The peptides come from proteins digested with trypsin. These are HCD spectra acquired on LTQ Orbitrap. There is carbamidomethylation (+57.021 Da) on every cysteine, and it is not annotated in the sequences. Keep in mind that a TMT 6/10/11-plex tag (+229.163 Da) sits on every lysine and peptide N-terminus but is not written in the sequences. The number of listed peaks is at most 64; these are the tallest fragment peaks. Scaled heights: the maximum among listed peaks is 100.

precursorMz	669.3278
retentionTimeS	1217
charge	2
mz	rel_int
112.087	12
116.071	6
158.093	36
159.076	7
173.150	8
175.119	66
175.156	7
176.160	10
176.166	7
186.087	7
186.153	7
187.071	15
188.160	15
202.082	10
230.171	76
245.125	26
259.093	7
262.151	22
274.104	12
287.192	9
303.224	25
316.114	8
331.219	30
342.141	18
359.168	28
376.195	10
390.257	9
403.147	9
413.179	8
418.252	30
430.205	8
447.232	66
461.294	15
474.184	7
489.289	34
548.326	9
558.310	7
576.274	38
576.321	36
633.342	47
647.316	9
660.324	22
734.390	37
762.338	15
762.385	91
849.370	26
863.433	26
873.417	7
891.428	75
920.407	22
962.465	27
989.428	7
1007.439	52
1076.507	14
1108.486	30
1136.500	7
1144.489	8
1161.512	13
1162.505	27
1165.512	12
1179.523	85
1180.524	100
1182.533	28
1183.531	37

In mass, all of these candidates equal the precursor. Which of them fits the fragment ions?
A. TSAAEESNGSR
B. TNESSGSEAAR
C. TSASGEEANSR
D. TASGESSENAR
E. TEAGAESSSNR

The answer is TSASGEEANSR, option C.

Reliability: 0.99
What each peak is: 762.385 [b6], 230.171 [intact tag], 891.428 [b7], 175.119 [y1], 447.232 [y4], 1007.439 [y10], 633.342 [b5], 576.274 [y5], 734.390 [a6], 576.321 [b4], 158.093 [y1-NH3], 489.289 [b3], 331.219 [b1], 418.252 [b2], 359.168 [y3-NH3], 962.465 [b8], 245.125 [y2-NH3], 863.433 [a7], 849.370 [y8], 303.224 [a1], 262.151 [y2], 920.407 [y9], 660.324 [precursor-H2O++], 187.071 [int. GE], 762.338 [y7], 461.294 [a3], 1076.507 [b9], 274.104 [int. SGE], 112.087 [imm R-NH3], 376.195 [y3], 202.082 [int. NS], 403.147 [int. SGEE], 390.257 [a2], 548.326 [a4], 316.114 [int. GEE], 430.205 [y4-NH3], 259.093 [int. EE], 989.428 [y10-H2O], 159.076 [int. SA], 186.087 [int. AN], 558.310 [b4-H2O], 873.417 [b7-H2O]